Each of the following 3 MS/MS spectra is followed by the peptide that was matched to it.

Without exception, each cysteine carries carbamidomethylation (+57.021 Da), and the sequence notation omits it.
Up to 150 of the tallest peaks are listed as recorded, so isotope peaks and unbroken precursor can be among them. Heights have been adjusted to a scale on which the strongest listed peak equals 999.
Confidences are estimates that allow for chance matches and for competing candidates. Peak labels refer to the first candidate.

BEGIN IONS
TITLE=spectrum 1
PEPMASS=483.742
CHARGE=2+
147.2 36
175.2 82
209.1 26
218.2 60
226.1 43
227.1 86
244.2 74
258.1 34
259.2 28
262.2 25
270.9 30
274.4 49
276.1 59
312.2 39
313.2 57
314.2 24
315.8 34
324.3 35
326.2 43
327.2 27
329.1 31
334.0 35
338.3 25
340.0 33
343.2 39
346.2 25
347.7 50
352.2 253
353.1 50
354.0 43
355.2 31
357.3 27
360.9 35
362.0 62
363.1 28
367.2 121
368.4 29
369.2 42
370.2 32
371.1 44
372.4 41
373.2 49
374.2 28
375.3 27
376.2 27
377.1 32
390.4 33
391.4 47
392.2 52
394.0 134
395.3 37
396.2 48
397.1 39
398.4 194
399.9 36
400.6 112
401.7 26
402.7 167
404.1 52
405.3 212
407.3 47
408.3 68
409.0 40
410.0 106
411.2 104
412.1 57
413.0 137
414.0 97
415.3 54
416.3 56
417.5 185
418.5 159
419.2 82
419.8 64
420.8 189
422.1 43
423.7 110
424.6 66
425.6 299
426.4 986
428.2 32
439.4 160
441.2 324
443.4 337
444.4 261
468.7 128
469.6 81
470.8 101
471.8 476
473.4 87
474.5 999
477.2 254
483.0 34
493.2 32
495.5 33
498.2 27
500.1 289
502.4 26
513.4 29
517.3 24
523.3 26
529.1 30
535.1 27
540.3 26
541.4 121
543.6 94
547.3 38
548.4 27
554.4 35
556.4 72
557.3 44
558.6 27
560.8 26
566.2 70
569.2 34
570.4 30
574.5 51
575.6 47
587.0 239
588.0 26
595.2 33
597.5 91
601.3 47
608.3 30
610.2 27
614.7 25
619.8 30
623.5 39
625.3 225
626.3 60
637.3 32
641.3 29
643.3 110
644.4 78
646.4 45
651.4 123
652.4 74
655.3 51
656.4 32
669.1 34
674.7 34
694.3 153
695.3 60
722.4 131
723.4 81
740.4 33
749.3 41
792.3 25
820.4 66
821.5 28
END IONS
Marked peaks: 147.2 y1, 218.2 y2, 226.1 b2-H2O, 227.1 b2-NH3, 244.2 b2, 346.2 y3, 443.4 y4, 474.5 p-H2O 2+, 523.3 b5-H3PO4, 556.4 y5, 625.3 y6-H3PO4, 626.3 y6-H3PO4 M+1, 651.4 b6-H3PO4, 722.4 b7-H3PO4, 749.3 b6, 820.4 b7, 821.5 b7 M+1
Sequence: SRS[Phospho]LPQAK (strong); alternatively S[Phospho]RSLPQAK (very weak)
Localization is not certain.
Calculated mass: 965.4695 Da
Species: Mus musculus
Neutral mass: 965.469 Da

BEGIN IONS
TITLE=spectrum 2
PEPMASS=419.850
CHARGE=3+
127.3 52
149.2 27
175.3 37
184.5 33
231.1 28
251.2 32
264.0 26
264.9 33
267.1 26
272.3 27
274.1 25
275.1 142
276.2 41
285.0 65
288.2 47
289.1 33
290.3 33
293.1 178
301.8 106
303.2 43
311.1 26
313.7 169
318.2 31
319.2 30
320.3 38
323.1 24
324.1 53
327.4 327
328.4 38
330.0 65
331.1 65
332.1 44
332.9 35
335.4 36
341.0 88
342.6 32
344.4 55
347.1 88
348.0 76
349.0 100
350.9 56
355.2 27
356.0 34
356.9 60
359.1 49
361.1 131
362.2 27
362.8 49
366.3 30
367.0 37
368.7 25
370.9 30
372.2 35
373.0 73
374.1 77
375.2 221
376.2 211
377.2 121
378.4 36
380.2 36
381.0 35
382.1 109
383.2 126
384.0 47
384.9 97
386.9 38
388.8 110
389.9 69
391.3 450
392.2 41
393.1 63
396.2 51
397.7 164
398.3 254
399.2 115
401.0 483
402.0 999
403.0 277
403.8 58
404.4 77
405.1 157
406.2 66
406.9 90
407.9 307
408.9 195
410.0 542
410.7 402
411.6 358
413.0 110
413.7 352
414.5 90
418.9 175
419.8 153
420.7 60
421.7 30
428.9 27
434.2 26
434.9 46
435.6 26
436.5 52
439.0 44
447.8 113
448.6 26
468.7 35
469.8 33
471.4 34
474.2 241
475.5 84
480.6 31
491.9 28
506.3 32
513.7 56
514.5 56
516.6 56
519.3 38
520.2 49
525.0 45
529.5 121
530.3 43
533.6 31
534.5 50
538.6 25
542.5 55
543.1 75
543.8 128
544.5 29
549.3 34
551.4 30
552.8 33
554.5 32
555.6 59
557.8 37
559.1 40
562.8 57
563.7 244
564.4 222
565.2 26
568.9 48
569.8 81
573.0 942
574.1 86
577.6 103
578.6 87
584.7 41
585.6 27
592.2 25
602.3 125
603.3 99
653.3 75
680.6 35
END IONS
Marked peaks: 391.3 y3, 392.2 y3 M+1, 474.2 y4-H2O or y8-H3PO4 2+, 573.0 y9 2+
Sequence: IVET[Phospho]NETSER (strong); alternatively IVETNET[Phospho]SER (very weak)
Localization is not certain.
Calculated mass: 1256.5286 Da
Neutral mass: 1256.528 Da

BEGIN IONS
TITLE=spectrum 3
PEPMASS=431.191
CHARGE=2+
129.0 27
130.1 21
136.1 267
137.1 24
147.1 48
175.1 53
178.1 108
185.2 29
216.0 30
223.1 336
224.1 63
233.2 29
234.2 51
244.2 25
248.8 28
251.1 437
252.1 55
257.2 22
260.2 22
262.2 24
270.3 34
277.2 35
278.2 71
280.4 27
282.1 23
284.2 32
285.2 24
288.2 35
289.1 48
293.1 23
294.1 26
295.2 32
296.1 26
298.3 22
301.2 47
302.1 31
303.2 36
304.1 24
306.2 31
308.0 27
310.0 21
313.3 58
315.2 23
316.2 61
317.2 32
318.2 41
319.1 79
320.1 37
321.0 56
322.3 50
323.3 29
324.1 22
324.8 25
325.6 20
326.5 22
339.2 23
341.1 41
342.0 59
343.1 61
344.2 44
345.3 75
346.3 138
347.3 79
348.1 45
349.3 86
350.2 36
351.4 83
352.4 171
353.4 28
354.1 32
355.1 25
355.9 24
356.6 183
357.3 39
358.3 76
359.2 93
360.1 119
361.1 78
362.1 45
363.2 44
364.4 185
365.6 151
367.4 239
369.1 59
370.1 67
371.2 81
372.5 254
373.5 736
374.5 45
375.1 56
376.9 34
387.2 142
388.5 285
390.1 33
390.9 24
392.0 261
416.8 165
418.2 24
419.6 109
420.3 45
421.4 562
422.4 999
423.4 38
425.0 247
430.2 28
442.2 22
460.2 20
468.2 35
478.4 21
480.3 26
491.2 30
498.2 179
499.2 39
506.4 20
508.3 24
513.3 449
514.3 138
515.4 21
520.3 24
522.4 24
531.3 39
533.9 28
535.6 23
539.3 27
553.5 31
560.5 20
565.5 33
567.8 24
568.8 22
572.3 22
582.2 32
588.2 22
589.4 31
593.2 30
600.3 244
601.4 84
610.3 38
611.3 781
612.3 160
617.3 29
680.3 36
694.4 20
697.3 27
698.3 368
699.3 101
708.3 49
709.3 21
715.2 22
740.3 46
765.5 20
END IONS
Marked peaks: 147.1 y1, 223.1 a2, 233.2 b2-H2O, 234.2 y2, 251.1 b2, 346.3 b3-H2O, 422.4 p-H2O 2+, 498.2 y4, 499.2 y4 M+1, 513.3 y5-H3PO4, 514.3 y5-H3PO4 M+1, 531.3 b4, 600.3 y6-H3PO4, 601.4 y6-H3PO4 M+1, 611.3 y5, 612.3 y5 M+1, 617.3 b6-H3PO4, 697.3 b6-H2O, 698.3 y6, 699.3 y6 M+1
Sequence: YSLS[Phospho]PSK (strong)
Calculated mass: 860.3681 Da
Species: Mus musculus
Neutral mass: 860.367 Da

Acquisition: Source species: Mus musculus. Mouse dendritic-like JAWS II cells were induced to express GFP-fused Bartonella henselae effector BepD constructs. Phosphoproteomics was used to identify signaling changes, including STAT3 stimulation. Instrument: LTQ Orbitrap Elite. Fragments were measured at unit resolution, so match them within 0.5 m/z.